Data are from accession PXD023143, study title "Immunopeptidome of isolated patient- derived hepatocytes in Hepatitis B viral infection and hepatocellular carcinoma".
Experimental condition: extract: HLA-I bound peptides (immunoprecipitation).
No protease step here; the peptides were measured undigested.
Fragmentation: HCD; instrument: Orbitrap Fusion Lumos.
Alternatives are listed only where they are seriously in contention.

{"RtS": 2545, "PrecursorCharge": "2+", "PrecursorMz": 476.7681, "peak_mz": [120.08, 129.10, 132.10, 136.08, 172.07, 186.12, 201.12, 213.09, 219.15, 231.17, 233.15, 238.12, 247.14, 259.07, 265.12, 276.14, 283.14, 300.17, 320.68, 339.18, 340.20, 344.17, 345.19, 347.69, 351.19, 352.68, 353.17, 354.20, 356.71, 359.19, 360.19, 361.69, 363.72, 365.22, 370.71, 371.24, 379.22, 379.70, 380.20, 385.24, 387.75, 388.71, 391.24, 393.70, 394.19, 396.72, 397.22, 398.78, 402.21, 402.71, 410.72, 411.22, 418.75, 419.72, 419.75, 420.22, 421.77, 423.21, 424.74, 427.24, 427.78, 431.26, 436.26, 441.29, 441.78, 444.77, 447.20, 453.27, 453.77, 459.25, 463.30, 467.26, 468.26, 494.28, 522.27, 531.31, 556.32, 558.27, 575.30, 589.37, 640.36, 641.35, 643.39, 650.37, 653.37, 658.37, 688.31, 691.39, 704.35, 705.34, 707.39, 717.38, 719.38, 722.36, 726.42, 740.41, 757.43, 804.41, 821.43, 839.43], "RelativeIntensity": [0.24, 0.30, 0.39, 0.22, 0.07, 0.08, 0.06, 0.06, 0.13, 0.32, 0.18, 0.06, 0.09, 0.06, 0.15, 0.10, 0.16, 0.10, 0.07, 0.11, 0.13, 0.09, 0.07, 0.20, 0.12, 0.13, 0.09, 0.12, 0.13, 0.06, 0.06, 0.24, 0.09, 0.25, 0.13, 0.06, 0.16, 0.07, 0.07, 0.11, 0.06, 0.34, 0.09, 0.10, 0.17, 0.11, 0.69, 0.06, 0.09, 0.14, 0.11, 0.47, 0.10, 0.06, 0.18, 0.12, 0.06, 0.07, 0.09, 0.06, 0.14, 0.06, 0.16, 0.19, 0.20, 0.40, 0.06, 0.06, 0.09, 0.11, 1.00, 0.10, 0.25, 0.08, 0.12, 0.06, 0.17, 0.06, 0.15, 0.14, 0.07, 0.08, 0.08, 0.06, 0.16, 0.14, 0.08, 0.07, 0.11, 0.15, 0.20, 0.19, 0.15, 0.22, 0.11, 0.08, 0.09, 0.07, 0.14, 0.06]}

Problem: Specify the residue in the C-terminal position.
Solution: Leucine or isoleucine, symbol L/I.

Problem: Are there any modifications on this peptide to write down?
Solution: Yes, it bears oxidation on M4.

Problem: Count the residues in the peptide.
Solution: A total of 8 residues.

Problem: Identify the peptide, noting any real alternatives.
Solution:
  NGKM[+15.9949]KFVI, 0.99

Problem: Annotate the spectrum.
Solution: 132.10 is y1 +I, 231.17 is y2 +V, 653.37 is y5 +M[+15.9949]KF, 391.24 is y6++ +K, 419.75 is y7++ +G, 172.07 is b2 +NG, 300.17 is b3 +K, 447.20 is b4 +M[+15.9949], 575.30 is b5 +K, 722.36 is b6 +F, 361.69 is b6++, 821.43 is b7 +V, 411.22 is b7++, 589.37 is y5-CH4SO, 387.75 is y7-CH4SO++, 283.14 is b3-NH3, 558.27 is b5-NH3, 658.37 is b6-CH4SO, 704.35 is b6-H2O, 705.34 is b6-NH3, 352.68 is b6-H2O++, 353.17 is b6-NH3++, 757.43 is b7-CH4SO, 804.41 is b7-NH3, 402.21 is b7-H2O++, 402.71 is b7-NH3++, 444.77 is precursor-CH4SO++, 468.26 is precursor-NH3++, 423.21 is int M[+15.9949]KF, 522.27 is int M[+15.9949]KFV, 120.08 is F immonium

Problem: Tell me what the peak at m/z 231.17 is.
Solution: m/z 231.17 = y2; the last 2 residues (VI), charge 1+.

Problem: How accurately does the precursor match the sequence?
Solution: The calculated m/z is 476.7679, so the error is +0.5 ppm.

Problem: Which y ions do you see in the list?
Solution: y1, y2, y5, y6 and y7.